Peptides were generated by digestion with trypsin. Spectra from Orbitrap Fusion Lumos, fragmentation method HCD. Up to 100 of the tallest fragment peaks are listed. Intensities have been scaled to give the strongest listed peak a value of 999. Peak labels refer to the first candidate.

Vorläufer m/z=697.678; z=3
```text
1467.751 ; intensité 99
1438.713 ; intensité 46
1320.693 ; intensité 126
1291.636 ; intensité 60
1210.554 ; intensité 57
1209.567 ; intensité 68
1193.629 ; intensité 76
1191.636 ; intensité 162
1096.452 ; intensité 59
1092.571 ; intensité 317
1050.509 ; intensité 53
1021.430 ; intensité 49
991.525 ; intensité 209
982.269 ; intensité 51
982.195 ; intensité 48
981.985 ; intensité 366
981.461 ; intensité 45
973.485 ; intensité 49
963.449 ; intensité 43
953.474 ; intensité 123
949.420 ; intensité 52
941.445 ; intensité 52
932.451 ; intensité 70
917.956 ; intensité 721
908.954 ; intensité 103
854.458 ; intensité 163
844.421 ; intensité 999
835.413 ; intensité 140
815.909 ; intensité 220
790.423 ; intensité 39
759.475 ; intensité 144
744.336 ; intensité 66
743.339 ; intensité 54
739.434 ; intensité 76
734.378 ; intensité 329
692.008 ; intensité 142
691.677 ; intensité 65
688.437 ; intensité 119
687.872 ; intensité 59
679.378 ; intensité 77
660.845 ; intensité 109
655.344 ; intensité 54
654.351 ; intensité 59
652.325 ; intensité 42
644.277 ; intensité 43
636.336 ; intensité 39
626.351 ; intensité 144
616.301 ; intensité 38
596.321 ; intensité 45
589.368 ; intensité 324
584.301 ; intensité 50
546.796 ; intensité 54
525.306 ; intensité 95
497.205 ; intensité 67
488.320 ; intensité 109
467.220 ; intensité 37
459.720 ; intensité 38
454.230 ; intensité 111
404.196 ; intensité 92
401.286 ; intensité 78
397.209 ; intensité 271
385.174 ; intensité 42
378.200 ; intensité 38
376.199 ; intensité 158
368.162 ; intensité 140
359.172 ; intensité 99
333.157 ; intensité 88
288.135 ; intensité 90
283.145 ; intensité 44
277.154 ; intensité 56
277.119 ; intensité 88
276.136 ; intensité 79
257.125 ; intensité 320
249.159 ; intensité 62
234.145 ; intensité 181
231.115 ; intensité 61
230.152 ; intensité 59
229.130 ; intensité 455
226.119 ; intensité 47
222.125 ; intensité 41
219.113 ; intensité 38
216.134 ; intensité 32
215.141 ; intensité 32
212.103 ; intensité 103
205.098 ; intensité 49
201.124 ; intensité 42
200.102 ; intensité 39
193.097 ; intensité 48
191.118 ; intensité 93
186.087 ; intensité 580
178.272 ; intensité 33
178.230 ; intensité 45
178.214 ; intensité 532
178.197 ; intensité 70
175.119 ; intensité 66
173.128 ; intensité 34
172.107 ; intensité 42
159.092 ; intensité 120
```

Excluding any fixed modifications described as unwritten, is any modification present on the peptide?
No, nothing to report.

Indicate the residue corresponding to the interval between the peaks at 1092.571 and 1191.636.
It works out to 99.065, which fits valine (V) (residue mass 99.068).

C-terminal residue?
Lysine, i.e. K.

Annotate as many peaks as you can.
[(844.421, "y14^2"), (917.956, "y15^2"), (186.087, "b3"), (229.130, "a4"), (981.985, "y17^2"), (734.378, "y12^2"), (257.125, "b4"), (1092.571, "y9"), (397.209, "y3"), (815.909, "y13^2"), (991.525, "y8"), (234.145, "y2"), (854.458, "y7"), (1191.636, "y10"), (376.199, "a5"), (626.351, "y5"), (692.008, "prec-NH3^3"), (368.162, "int(FGY)"), (835.413, "y14-H2O^2"), (953.474, "y16^2"), (660.845, "y11^2"), (908.954, "y15-H2O^2"), (1467.751, "y12"), (525.306, "y4"), (191.118, "int(AF-CO)"), (404.196, "b5"), (333.157, "int(GAFG)"), (277.119, "int(FE)"), (276.136, "int(GAF)"), (739.434, "y6"), (497.205, "int(GYFE)"), (691.677, "prec-H2O^3"), (230.152, "int(TK)"), (205.098, "int(FG)"), (596.321, "y10^2"), (652.325, "y11-NH3^2"), (201.124, "int(VT)"), (200.102, "int(AGA)"), (219.113, "int(AF)"), (173.128, "int(VT-CO)"), (216.134, "y2-H2O"), (215.141, "int(IT)")]

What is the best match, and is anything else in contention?
1. GAGAFGYFEVTHDITKYSK	firm, 99%

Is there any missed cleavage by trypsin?
1 missed: after K16.

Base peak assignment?
At m/z 844.421: y14^2, corresponding to the last 14 residues (GYFEVTHDITKYSK), charge 2+.

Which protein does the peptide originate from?
Catalase (CAT, A0A1D5R8V9), residues 78 to 96; the same sequence is also encoded elsewhere (other genes: 1).

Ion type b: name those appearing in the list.
b3, b4 and b5.